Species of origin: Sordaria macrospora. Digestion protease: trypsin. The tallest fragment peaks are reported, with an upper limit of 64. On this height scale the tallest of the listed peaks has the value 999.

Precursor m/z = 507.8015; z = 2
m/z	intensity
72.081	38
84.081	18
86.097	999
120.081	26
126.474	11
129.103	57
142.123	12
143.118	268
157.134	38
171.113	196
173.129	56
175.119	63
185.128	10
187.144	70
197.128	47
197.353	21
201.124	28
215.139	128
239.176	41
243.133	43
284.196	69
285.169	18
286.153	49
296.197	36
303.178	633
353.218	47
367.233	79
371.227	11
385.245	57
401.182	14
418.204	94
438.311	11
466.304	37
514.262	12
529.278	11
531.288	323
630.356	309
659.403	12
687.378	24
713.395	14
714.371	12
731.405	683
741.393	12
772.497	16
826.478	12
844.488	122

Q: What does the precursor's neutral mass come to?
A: Result 1013.588 Da; calc: (m/z − 1.00728) × 2.

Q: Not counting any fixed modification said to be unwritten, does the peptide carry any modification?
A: No, there is none to report.

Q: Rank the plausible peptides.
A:
1) GLITVLDQR - 0.99

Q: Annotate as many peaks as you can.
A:
72.081 → imm(V)
86.097 → imm(L/I)
143.118 → a2
171.113 → b2
173.129 → internal TV-CO
175.119 → y1
187.144 → internal IT-CO
197.128 → internal IT-H2O
201.124 → internal TV
215.139 → internal IT
284.196 → b3
285.169 → y2-H2O
286.153 → y2-NH3
303.178 → y2
367.233 → b4-H2O
385.245 → b4
401.182 → y3-NH3
418.204 → y3
466.304 → b5-H2O
514.262 → y4-NH3
531.288 → y4
630.356 → y5
713.395 → y6-H2O
714.371 → y6-NH3
731.405 → y6
826.478 → y7-H2O
844.488 → y7

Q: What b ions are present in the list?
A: b2, b3 and b4.

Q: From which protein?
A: Class E vacuolar protein-sorting machinery protein HSE1 (SMACR_05336, A0A8S8ZWH2), residues 911 to 919.